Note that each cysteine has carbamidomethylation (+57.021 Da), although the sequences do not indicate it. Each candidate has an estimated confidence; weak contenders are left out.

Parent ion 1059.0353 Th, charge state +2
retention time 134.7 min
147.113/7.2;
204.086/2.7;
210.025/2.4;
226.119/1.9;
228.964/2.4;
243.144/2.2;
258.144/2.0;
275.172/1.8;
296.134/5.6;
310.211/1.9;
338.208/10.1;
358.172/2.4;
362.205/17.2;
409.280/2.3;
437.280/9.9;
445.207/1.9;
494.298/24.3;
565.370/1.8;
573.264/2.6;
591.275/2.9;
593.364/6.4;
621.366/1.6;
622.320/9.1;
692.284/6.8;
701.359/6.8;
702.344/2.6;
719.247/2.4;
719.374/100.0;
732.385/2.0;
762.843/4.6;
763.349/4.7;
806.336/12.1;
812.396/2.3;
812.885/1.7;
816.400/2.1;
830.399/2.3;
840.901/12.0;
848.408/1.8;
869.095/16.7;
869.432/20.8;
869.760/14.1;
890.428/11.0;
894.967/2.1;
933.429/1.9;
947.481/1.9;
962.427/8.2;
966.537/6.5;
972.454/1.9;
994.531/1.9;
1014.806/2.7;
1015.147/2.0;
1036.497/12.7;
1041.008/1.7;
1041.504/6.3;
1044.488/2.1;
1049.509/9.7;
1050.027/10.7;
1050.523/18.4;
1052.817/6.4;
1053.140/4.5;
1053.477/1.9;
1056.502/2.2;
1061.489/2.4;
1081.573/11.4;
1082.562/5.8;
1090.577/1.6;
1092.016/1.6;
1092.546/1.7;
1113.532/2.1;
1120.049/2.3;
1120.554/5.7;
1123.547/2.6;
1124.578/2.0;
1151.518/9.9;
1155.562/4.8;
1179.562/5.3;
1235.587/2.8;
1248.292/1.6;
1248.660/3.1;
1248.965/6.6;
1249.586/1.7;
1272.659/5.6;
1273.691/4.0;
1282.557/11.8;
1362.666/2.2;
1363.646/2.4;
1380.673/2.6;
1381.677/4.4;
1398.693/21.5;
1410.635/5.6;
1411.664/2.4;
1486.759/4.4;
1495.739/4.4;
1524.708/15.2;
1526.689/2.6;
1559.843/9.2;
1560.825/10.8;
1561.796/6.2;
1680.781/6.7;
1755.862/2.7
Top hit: [Gln->pyro-Glu]-QLIVGVNKMDSTEPPYSQK
Probability correct: 0.99
Calculated monoisotopic mass: 2116.0511 Da
Mass error: +2.4 ppm
Intensity explained: 64%
Bonds covered: 14 of 18
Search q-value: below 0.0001
Protein match: Elongation factor 1-alpha 1 (Eef1a1, P10126)
Organism: Mus musculus
Residues the ladder does not order: Q1-I3, S11-T12, P15-Y16
Interpreted peaks:
y1: 147.11
int NK: 243.14
y2-NH3: 258.14
y2: 275.17
a3: 310.21
b3: 338.21
y3: 362.21
a4: 409.28
b4: 437.28
int PPYS: 445.21
b5: 494.30
a6: 565.37
int PPYSQ: 573.26
b6: 593.36
y5: 622.32
y6-H2O: 701.36
y6-NH3: 702.34
y6: 719.37
y13++: 762.84
y13++ 13C: 763.35
y14++: 812.40
y7-H2O: 830.40
y15++: 840.90
y7: 848.41
b16-H2O++: 869.43
y16++: 890.43
b9: 966.54
y18-H2O++: 994.53
y9: 1036.50
prec-H2O++: 1050.03
prec-NH3++: 1050.52
b10: 1081.57
y10: 1151.52
y11: 1282.56
b13-H2O: 1380.67
b13-NH3: 1381.68
b13: 1398.69
y12: 1410.64
b14: 1495.74
y13: 1524.71
y15: 1680.78
b16: 1755.86

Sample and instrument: The specimen is from Mus musculus. Conditions of this sample: material: primary hepatocytes; genotype: liver-specific Cluh knockout. Protein cleavage by trypsin. Acquisition: HCD on Q Exactive.